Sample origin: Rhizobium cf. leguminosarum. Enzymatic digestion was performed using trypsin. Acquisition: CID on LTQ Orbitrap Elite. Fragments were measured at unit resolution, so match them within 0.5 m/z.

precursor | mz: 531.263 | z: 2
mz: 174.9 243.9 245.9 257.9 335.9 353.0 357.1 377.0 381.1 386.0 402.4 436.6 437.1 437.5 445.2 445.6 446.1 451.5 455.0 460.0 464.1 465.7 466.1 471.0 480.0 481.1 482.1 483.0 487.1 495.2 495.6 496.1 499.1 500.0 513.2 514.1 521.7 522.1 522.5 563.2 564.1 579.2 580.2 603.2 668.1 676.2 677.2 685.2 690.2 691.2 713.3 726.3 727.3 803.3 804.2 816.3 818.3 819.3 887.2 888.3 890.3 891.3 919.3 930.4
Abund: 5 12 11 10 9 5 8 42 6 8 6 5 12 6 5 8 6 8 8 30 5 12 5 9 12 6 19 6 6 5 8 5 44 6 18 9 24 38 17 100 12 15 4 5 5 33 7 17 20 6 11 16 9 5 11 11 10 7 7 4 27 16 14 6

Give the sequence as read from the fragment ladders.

Precursor m/z 531.263 at 2+ works out to 1060.511 Da neutral mass.

y series | from C-terminus | start H2O + H+ (19.018):
y1 174.9: +155.9 = R
y2 245.9: +71.0 = A
y3 377.0: +131.1 = M
y4 563.2: +186.2 = W
y5 676.2: +113.0 = L/I
y6 804.2: +128.0 = K/Q
y7 919.3: +115.1 = D
Final y -> MH+: 142.2 = perhaps A + A

b ladder as read from the N-terminus, with a proton (1.007) as the base:
b? 257.9: +256.9 = a gap, perhaps A + W, or C(+57.02) + P, or E + K/Q, or R + T
b? 386.0: +128.1 = K/Q
b? 499.1: +113.1 = L/I
b? 685.2: +186.1 = W
b? 816.3: +131.1 = M
b? 887.2: +70.9 = A
Delta (MH+ - H2O - last b): 156.3 = R

Reading, N- to C-terminus: {142.2}D(K/Q)LWMAR (unresolved stretches are given as masses). Mass does not tell L from I, so L stands for either.

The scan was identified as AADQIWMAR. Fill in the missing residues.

AA accounts for the 142.2 gap (calc. 142.074).
Total: 1060.512 Da calculated, 1060.511 Da from the precursor.

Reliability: 99%
Annotation:
y1 174.9
y2 245.9
y3 377.0
y4 563.2
y5 676.2
y6 804.2
y7 919.3
y7(2+) 460.0
y8(2+) 495.6
b3 257.9
b4 386.0
b5 499.1
b6 685.2
b7 816.3
b8 887.2
b5-NH3 482.1
b6-NH3 668.1
precursor-H2O(2+) 522.1
b5-NH3 isotope 483.0
b5 isotope 500.0
y4 isotope 564.1
y5 isotope 677.2
b8 isotope 888.3